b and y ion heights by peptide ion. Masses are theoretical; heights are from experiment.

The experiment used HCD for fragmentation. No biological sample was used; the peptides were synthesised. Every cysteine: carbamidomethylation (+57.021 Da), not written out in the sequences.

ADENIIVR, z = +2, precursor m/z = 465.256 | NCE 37
pico 175.12 intens. 90 y1
pico 187.07 intens. 49 b2
pico 250.68 intens. 2 y4^2
pico 274.19 intens. 58 y2
pico 316.11 intens. 6 b3
pico 387.27 intens. 100 y3
pico 430.16 intens. 5 b4
pico 500.36 intens. 48 y4
pico 543.24 intens. 3 b5
pico 614.40 intens. 61 y5
pico 743.44 intens. 47 y6
pico 858.47 intens. 23 y7

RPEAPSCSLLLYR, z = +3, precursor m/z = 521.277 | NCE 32
pico 175.12 intens. 15 y1
pico 226.14 intens. 1 y3^2
pico 227.62 intens. 1 b4^2
pico 254.16 intens. 5 b2
pico 276.15 intens. 9 b5^2
pico 282.68 intens. 3 y4^2
pico 319.67 intens. 9 b6^2
pico 338.18 intens. 26 y2
pico 383.20 intens. 8 b3
pico 399.68 intens. 1 b7^2
pico 443.20 intens. 4 b8^2
pico 451.27 intens. 67 y3
pico 454.24 intens. 56 b4
pico 462.75 intens. 1 y7^2
pico 499.74 intens. 3 b9^2
pico 551.29 intens. 1 b5
pico 554.79 intens. 1 y9^2
pico 556.28 intens. 1 b10^2
pico 564.35 intens. 100 y4
pico 638.33 intens. 23 b6
pico 677.43 intens. 28 y5
pico 764.47 intens. 36 y6
pico 798.36 intens. 8 b7
pico 885.39 intens. 23 b8
pico 924.50 intens. 8 y7
pico 998.47 intens. 12 b9
pico 1011.53 intens. 3 y8
pico 1111.56 intens. 2 b10

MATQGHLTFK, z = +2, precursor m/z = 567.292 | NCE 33
pico 147.11 intens. 44 y1
pico 203.08 intens. 73 b2
pico 294.18 intens. 33 y2
pico 304.13 intens. 19 b3
pico 351.70 intens. 2 y6^2
pico 395.23 intens. 34 y3
pico 415.73 intens. 10 y7^2
pico 466.25 intens. 83 y8^2
pico 501.77 intens. 47 y9^2
pico 508.31 intens. 25 y4
pico 626.27 intens. 12 b6
pico 645.37 intens. 19 y5
pico 702.39 intens. 100 y6
pico 739.36 intens. 10 b7
pico 830.45 intens. 38 y7
pico 840.40 intens. 11 b8
pico 931.50 intens. 81 y8
pico 987.47 intens. 8 b9
pico 1002.54 intens. 44 y9

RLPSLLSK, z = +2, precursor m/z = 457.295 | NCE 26
pico 147.11 intens. 28 y1
pico 234.14 intens. 64 y2
pico 270.19 intens. 3 b2
pico 340.73 intens. 7 b6^2
pico 347.23 intens. 11 y3
pico 384.24 intens. 6 b7^2
pico 454.28 intens. 6 b4
pico 567.36 intens. 57 b5
pico 644.40 intens. 8 y6
pico 680.45 intens. 100 b6
pico 757.48 intens. 5 y7
pico 767.48 intens. 53 b7

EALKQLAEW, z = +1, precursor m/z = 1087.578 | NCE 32
pico 201.09 intens. 35 b2
pico 205.10 intens. 9 y1
pico 314.17 intens. 23 b3
pico 442.27 intens. 13 b4
pico 518.26 intens. 5 y4
pico 570.32 intens. 100 b5
pico 646.32 intens. 5 y5
pico 683.41 intens. 60 b6
pico 754.45 intens. 28 b7
pico 774.41 intens. 21 y6
pico 883.49 intens. 28 b8
pico 887.50 intens. 5 y7